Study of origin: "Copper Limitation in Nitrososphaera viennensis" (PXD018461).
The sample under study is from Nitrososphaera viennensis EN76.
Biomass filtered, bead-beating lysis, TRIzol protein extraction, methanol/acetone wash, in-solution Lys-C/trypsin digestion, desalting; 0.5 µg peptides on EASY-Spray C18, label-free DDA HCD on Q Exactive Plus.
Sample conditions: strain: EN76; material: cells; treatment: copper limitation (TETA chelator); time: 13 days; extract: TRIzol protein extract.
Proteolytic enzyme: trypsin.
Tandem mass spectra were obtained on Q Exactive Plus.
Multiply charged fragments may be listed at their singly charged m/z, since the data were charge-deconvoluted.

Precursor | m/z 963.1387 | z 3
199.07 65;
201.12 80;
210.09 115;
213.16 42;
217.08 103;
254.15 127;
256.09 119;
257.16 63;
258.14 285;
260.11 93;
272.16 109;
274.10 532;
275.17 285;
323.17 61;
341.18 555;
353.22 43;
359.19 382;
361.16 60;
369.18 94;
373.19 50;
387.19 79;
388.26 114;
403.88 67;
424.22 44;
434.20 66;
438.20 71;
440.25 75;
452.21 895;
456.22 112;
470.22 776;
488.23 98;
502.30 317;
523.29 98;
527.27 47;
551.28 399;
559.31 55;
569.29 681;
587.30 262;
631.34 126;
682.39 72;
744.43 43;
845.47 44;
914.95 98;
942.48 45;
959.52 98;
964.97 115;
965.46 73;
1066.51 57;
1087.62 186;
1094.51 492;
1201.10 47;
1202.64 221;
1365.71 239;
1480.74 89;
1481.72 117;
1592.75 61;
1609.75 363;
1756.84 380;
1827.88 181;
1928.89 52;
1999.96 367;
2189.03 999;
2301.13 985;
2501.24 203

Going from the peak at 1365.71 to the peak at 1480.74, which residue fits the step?
For a gap of 115.03, the match is aspartate (D), with residue mass 115.03.

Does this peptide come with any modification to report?
No, none to report.

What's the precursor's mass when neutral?
The neutral mass is 2886.394 Da, from (m/z − 1.00728) × 3.

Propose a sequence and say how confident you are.
* ESGLTVLGMATAFEDYDKNTLENLQK: 0.99

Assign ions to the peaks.
275.17: y2
388.26: y3
502.30: y4
631.34: y5
744.43: y6
845.47: y7
959.52: y8
1087.62: y9
1202.64: y10
1365.71: y11
1480.74: y12
1609.75: y13
1756.84: y14
1827.88: y15
964.97: y16++
1999.96: y17
1094.51: y19++
2301.13: y20
2501.24: y22
217.08: b2
274.10: b3
387.19: b4
488.23: b5
587.30: b6
1928.89: b18
257.16: y2-H2O
258.14: y2-NH3
942.48: y8-NH3
1592.75: y13-NH3
199.07: b2-H2O
256.09: b3-H2O
369.18: b4-H2O
470.22: b5-H2O
569.29: b6-H2O
682.39: b7-H2O
359.19: a4
559.31: a6
201.12: int(TV)
213.16: int(VL)
254.15: int(GLT-H2O)
260.11: int(GMA)
272.16: int(GLT)
361.16: int(GMAT)
373.19: int(LGMA)

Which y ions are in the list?
y2, y3, y4, y5, y6, y7, y8, y9, y10, y11, y12, y13, y14, y15, y16, y17, y19, y20 and y22.